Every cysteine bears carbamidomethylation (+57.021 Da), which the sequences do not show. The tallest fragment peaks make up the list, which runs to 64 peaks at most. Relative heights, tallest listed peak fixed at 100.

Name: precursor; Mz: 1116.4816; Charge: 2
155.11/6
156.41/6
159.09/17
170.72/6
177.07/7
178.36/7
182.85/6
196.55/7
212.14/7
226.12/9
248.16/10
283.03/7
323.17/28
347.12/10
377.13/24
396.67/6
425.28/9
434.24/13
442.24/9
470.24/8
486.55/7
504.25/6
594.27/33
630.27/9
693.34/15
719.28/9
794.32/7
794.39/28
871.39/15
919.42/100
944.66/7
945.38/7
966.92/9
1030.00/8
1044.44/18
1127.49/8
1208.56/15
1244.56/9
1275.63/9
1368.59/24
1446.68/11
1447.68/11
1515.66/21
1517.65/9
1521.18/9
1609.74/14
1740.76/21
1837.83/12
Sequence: FSCPPQFCGEEVTVCWTK - almost certain
Monoisotopic mass: 2230.9486 Da
Share of listed intensity explained: 62%
Neutral mass: 2230.949 Da
Order not fixed by the main ion series: F1-C3, P5-Q6, G9-V12, T17-K18
Interpreted peaks:
159.09 imm(W)
226.12 internal PQ
248.16 y2
323.17 internal PPQ
347.12 internal CW
377.13 b3-H2O
434.24 y3
470.24 internal PPQF
594.27 y4
630.27 internal PPQFC
693.34 y5
719.28 internal PQFCGE
794.39 y6
919.42 y15^2
1208.56 y10
1368.59 y11
1515.66 y12
1740.76 y14
1837.83 y15

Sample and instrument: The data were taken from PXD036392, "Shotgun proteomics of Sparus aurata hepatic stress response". Derived from Sparus aurata. Label-free shotgun proteomics of gilthead seabream liver to characterise the hepatic stress response. Three separate trials (overcrowding, repeated net handling with air exposure, and hypoxia) each compared a control group with a challenged group in triplicate tanks, with two fish sampled per tank. Sample details: material: liver; trial: net handling; time: 45 days. Protein cleavage by trypsin. The data come from Q Exactive.